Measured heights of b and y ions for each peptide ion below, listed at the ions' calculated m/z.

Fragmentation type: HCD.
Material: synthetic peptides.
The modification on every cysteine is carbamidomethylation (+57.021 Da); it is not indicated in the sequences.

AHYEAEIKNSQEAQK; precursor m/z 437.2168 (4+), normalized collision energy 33
147.113 27 y1
173.608 1 y3^2
209.103 100 b2
251.108 3 b4^2
275.171 11 y2
286.627 1 b5^2
346.208 36 y3
372.167 54 b3
466.743 15 y8^2
471.738 1 b8^2
475.251 33 y4
501.209 52 b4
523.285 7 y9^2
528.759 4 b9^2
572.246 35 b5
587.807 1 y10^2
690.342 5 y6
701.289 27 b6
804.385 16 y7
814.373 14 b7
932.480 3 y8

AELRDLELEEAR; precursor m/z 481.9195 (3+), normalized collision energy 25
175.119 8 y1
188.103 1 y3^2
201.087 31 b2
235.640 1 b4^2
246.156 25 y2
252.624 3 y4^2
293.153 4 b5^2
309.166 30 y5^2
314.171 1 b3
349.695 7 b6^2
373.688 1 y6^2
375.199 52 y3
414.217 20 b7^2
430.230 1 y7^2
470.272 2 b4
470.759 6 b8^2
504.241 100 y4
535.280 2 b9^2
565.794 10 y9^2
585.299 9 b5
599.801 1 b10^2
617.325 72 y5
622.336 97 y10^2
686.857 18 y11^2
698.383 25 b6
746.368 10 y6
827.426 64 b7
859.452 1 y7
940.510 9 b8
974.479 1 y8
1069.552 1 b9

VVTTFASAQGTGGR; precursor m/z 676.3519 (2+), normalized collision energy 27
175.119 1 y1
199.144 46 b2
232.140 3 y2
289.162 9 y3
300.192 16 b3
367.183 1 y8^2
390.210 5 y4
401.239 5 b4
402.702 1 y9^2
447.231 27 y5
476.236 12 y10^2
526.760 3 y11^2
548.308 6 b5
575.290 26 y6
577.283 12 y12^2
619.345 6 b6
626.818 1 y13^2
646.327 31 y7
706.377 1 b7
733.359 79 y8
777.414 1 b8
804.396 100 y9
905.473 1 b9
951.464 53 y10
962.494 1 b10
1052.512 30 y11
1153.560 55 y12
1252.628 1 y13

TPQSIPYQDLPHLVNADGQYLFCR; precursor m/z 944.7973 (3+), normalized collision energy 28
175.119 3 y1
199.108 11 b2
327.166 8 b3
335.150 3 y2
414.198 33 b4
482.218 5 y3
527.282 30 b5
595.302 3 y4
624.335 1 b6
689.344 7 b12^2
745.886 4 b13^2
758.365 4 y5
787.398 1 b7
795.420 3 b14^2
796.886 4 y13^2
845.412 15 y14^2
886.424 1 y6
887.960 1 b16^2
901.954 10 y15^2
915.457 1 b8
943.445 14 y7
945.473 36 b17^2
959.467 3 y16^2
1023.497 3 y17^2
1030.484 2 b9
1058.472 5 y8
1105.028 3 y18^2
1119.545 1 b20^2
1129.510 4 y9
1143.568 2 b10
1153.555 100 y19^2
1210.097 6 y20^2
1243.552 13 y10
1249.621 1 b22^2
1253.613 10 y21^2
1317.642 3 y22^2
1342.621 10 y11
1455.705 4 y12
1592.764 1 y13
1689.817 9 y14
1802.901 1 y15

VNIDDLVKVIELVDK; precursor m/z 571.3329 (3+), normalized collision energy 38
147.113 46 y1
214.119 60 b2
262.140 100 y2
327.203 2 b3
361.208 35 y3
442.230 1 b4
472.295 10 y8^2
474.292 33 y4
521.829 3 y9^2
557.257 3 b5
578.371 3 y10^2
603.335 25 y5
635.884 8 y11^2
693.398 11 y12^2
716.419 38 y6
749.940 6 y13^2
769.409 1 b7
806.961 3 y14^2
815.487 37 y7
897.504 7 b8
943.582 39 y8
1042.651 15 y9
1155.735 3 y10
1270.762 1 y11
1385.789 5 y12